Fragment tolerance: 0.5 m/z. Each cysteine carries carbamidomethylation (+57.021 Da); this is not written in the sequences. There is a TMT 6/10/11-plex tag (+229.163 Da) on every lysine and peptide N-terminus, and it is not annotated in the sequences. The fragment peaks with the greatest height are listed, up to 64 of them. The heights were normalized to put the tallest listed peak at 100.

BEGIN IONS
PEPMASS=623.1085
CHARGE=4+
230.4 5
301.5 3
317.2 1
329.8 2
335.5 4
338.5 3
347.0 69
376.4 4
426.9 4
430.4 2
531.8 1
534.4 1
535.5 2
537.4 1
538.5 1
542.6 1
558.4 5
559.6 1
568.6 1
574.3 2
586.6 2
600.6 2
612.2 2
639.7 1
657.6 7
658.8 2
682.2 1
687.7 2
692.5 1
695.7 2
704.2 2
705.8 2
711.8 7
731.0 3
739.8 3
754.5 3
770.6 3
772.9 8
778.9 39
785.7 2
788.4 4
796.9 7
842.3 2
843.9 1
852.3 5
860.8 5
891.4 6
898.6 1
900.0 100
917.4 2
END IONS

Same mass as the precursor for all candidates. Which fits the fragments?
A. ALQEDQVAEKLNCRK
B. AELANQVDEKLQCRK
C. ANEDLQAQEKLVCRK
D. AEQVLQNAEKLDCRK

Result: D, AEQVLQNAEKLDCRK. For the b and y ions, the match counts are 11 for A, 8 for B, 8 for C and 23 for D.

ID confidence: confident, 99%
Peak identities: 347.0 (y3 2+), 376.4 (y1), 558.4 (b3), 559.6 (b3 isotope), 657.6 (b4), 704.2 (y7 2+), 739.8 (y8 2+), 770.6 (b5), 860.8 (y10 2+), 917.4 (y11 2+)